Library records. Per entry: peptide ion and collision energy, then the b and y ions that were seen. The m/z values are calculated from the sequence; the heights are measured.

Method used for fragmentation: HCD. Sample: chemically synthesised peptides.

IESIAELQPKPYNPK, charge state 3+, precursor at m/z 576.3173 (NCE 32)
147.1128 105 y1
243.1339 629 b2
244.1656 365 y2
330.1660 216 b3
358.2085 56 y3
422.2398 59 y7²⁺
514.2871 95 b5
521.2719 17 y4
542.8111 127 y9²⁺
555.3137 19 b10²⁺
607.3324 160 y10²⁺
618.3246 350 y5
642.8510 626 y11²⁺
699.3930 157 y12²⁺
742.9090 999 y13²⁺
746.4196 52 y6
807.4303 352 y14²⁺
843.4723 893 y7
971.5309 70 y8
981.5251 52 b9
1084.6150 125 y9
1213.6576 56 y10
1284.6947 82 y11

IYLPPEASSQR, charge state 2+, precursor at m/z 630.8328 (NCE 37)
175.1190 80 y1
277.1547 437 b2
303.1775 22 y2
387.6907 411 y7²⁺
390.2096 17 y3
436.2170 566 y8²⁺
477.2416 65 y4
548.2787 331 y5
677.3213 236 y6
774.3741 839 y7
871.4268 999 y8
984.5109 159 y9
1147.5742 33 y10

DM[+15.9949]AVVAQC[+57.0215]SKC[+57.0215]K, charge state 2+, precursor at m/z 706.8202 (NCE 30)
263.0696 437 b2
334.1067 683 b3
433.1751 532 b4
575.7890 426 y10²⁺
649.3067 200 y11²⁺
682.3011 215 y5
881.3968 772 y7
980.4652 999 y8
1079.5336 345 y9
1150.5707 408 y10

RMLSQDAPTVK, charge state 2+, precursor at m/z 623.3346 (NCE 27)
147.1128 268 y1
246.1812 165 y2
347.2289 27 y3
366.1789 34 b6²⁺
401.2329 25 b3
401.6974 65 b7²⁺
444.2816 271 y4
450.2238 42 b8²⁺
500.7477 85 b9²⁺
515.3188 695 y5
550.2819 19 b10²⁺
616.3235 46 b5
630.3457 28 y6
731.3505 999 b6
802.3876 628 b7
845.4363 22 y8
1000.4880 370 b9
1089.5609 32 y10
1099.5564 390 b10

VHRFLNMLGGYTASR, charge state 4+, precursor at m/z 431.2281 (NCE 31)
167.0977 24 y3²⁺
175.1190 314 y1
217.6215 132 y4²⁺
237.1346 101 b2
262.1510 538 y2
270.6557 15 b4²⁺
299.1532 22 y5²⁺
327.1977 51 b5²⁺
333.1881 999 y3
384.2192 609 b6²⁺
393.2357 49 b3
434.2358 859 y4
449.7394 634 b7²⁺
506.2815 170 b8²⁺
534.7922 273 b9²⁺
540.3041 31 b4
563.3029 360 b10²⁺
597.2991 54 y5
644.8346 15 b11²⁺
653.3882 56 b5
711.3420 65 y7
767.4311 204 b6
898.4716 155 b7
1125.5986 138 b10

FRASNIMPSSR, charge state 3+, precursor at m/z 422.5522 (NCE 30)
175.1190 113 y1
223.6215 91 y4²⁺
262.1510 13 y2
288.6481 10 b5²⁺
349.1830 60 y3
446.2358 999 y4
462.2459 7 b4
576.2889 402 b5
577.2762 159 y5
689.3729 473 b6
820.4134 23 b7

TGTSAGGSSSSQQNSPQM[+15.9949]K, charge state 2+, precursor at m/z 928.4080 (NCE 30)
147.1128 87 y1
260.1241 141 b3
294.1482 174 y2
418.1932 120 b5
519.2595 999 y4
606.2916 272 y5
720.3345 283 y6
755.3336 114 y15²⁺
848.3931 221 y7
976.4517 106 y8
1063.4836 215 y9
1136.4814 85 b13
1150.5157 235 y10
1237.5477 272 y11
1250.5244 109 b14
1324.5797 169 y12
1381.6012 150 y13
1438.6227 499 y14
1509.6598 120 y15

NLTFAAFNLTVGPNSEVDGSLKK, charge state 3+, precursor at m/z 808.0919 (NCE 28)
147.1128 254 y1
228.1343 809 b2
275.2078 73 y2
329.1819 251 b3
532.3453 274 y5
547.2875 87 b5
587.3091 168 y11²⁺
615.8199 215 y12²⁺
618.3246 174 b6
647.3723 218 y6
665.3541 116 y13²⁺
715.8779 75 y14²⁺
746.4407 83 y7
765.3930 151 b7
772.4199 232 y15²⁺
829.4414 265 y16²⁺
879.4359 67 b8
902.9756 345 y17²⁺
938.4942 294 y18²⁺
962.5153 85 y9
974.0128 463 y19²⁺
992.5200 68 b9
1047.5470 520 y20²⁺
1098.0708 878 y21²⁺
1173.6110 490 y11
1230.6324 999 y12
1329.7009 320 y13
1430.7485 319 y14
1543.8326 98 y15
1657.8755 81 y16

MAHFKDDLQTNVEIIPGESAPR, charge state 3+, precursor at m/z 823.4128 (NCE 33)
175.1190 31 y1
272.1717 18 y2
340.1438 114 b3
343.2088 18 y3
357.1825 163 y7²⁺
430.2408 70 y4
487.2122 47 b4
543.7555 28 b9²⁺
559.2834 24 y5
594.2793 42 b10²⁺
615.3072 11 b5
616.3049 98 y6
651.3008 95 b11²⁺
700.8350 101 b12²⁺
713.3577 999 y7
730.3341 15 b6
765.3563 99 b13²⁺
826.4418 242 y8
845.3610 35 b7
939.5258 195 y9
958.4451 52 b8
1068.5684 247 y10
1086.5037 56 b9
1133.5768 11 y20²⁺
1167.6368 60 y11
1187.5514 21 b10
1281.6797 29 y12
1301.5942 24 b11
1382.7274 19 y13

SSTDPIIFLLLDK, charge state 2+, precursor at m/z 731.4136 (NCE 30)
147.1128 65 y1
175.0713 253 b2
262.1397 141 y2
276.1190 13 b3
375.2238 147 y3
391.1460 264 b4
488.1987 18 b5
488.3079 158 y4
536.3442 407 y9²⁺
593.8577 20 y10²⁺
601.2828 16 b6
601.3920 97 y5
714.3668 46 b7
748.4603 369 y6
861.5444 400 y7
974.6285 106 y8
1071.6813 999 y9
1186.7081 242 y10
1200.6875 60 b11
1287.7559 99 y11

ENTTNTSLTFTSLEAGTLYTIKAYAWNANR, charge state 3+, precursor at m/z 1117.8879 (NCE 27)
175.1190 66 y1
244.0928 129 b2
345.1405 98 b3
446.1881 33 b4
474.2419 42 y4
560.2311 65 b5
654.3464 42 y11²⁺
660.3212 71 y5
661.2787 84 b6
731.3583 59 y6
871.4547 110 y15²⁺
894.4217 120 y7
906.9732 43 y16²⁺
962.4425 51 b9
965.4588 152 y8
971.4945 116 y17²⁺
1028.0365 75 y18²⁺
1071.5526 183 y19²⁺
1093.5537 180 y9
1122.0764 318 y20²⁺
1195.6106 372 y21²⁺
1246.1344 405 y22²⁺
1302.6765 182 y23²⁺
1307.6855 56 y11
1346.1925 241 y24²⁺
1346.6713 999 b25²⁺
1396.7163 126 y25²⁺
1453.7378 76 y26²⁺
1470.7488 102 y12
1741.9020 38 y15
1812.9391 36 y16